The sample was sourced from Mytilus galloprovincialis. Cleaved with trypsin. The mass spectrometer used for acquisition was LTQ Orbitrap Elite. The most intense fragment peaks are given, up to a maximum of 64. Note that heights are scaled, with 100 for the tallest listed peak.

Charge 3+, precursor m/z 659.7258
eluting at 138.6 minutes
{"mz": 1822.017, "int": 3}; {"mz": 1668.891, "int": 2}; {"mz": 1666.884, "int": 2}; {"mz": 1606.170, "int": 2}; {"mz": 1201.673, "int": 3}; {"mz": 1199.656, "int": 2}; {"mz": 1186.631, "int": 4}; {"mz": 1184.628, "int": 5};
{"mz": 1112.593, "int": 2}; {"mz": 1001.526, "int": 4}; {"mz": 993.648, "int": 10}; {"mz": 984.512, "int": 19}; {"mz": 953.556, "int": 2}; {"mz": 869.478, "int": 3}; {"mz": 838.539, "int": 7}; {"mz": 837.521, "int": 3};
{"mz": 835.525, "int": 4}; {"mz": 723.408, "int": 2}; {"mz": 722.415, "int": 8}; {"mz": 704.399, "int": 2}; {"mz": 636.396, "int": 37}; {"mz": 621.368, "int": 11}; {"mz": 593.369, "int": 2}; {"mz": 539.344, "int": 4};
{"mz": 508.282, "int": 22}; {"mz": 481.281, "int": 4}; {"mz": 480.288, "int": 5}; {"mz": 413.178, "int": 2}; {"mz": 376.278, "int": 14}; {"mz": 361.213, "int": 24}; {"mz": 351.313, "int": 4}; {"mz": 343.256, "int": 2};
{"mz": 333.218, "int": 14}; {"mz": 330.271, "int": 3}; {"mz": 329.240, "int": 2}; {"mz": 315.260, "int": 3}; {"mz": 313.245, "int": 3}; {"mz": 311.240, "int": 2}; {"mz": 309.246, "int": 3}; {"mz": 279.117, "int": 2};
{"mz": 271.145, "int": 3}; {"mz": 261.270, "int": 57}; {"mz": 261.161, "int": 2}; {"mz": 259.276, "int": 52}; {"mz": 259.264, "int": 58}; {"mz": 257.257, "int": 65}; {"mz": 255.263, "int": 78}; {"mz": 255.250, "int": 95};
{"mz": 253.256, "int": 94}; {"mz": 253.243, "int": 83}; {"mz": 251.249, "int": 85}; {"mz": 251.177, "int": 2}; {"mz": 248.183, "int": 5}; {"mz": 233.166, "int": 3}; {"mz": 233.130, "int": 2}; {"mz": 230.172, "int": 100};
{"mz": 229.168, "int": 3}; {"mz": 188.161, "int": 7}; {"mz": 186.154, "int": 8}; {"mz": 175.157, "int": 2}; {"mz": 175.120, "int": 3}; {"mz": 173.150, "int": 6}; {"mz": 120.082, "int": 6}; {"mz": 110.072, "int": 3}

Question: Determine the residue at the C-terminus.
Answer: Lysine, K.

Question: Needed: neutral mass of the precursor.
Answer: 1976.156 Da [(m/z − 1.00728) × 3].

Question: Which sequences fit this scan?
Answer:
* (+229.16)-MFLTFDK(+229.16)PYK(+229.16) | 0.99

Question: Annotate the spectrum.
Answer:
mz,ion
120.082,immonium F
230.172,cleaved tag
333.218,a1
361.213,b1
376.278,y1
480.288,a2
508.282,b2
539.344,y2
593.369,a3
621.368,b3
636.396,y3
704.399,b4-H2O
722.415,b4
869.478,b5
984.512,b6
993.648,y4

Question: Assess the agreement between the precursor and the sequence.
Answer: Theory gives m/z 659.7211; the error is then +7.2 ppm.

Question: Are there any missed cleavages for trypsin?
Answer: None were missed.